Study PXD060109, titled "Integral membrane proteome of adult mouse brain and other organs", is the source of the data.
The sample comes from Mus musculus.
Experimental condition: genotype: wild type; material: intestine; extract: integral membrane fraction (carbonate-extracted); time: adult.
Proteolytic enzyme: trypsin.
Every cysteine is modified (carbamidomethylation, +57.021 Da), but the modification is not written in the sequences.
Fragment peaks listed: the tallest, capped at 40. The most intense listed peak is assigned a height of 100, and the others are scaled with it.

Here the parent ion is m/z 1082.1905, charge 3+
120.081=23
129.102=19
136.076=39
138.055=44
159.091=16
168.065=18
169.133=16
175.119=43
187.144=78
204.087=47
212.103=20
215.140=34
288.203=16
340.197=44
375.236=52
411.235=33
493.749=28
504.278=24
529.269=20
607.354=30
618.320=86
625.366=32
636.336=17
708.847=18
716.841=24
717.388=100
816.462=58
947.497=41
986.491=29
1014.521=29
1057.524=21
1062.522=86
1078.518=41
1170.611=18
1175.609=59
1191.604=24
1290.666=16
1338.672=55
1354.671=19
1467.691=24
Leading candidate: TLPNKAPVTYDALM(ox)DMEYLDMVVNESLR
Posterior probability: 55%
Alternative assignments: TLPNKAPVTYDALMDM(ox)EYLDMVVNESLR (40%)
Annotated peaks for the leading candidate:
mz,ion
717.388,y6+
1062.522,y9+
618.320,y5+
187.144,a2+
1175.609,y10+
816.462,y7+
1338.672,y11+
375.236,y3+
340.197,int PNK
175.119,y1+
947.497,y8+
136.076,immonium Y
215.140,b2+
411.235,int PNKA
625.366,b6+
607.354,b6-H2O+
504.278,y4+
212.103,int PN
636.336,b12++
288.203,y2+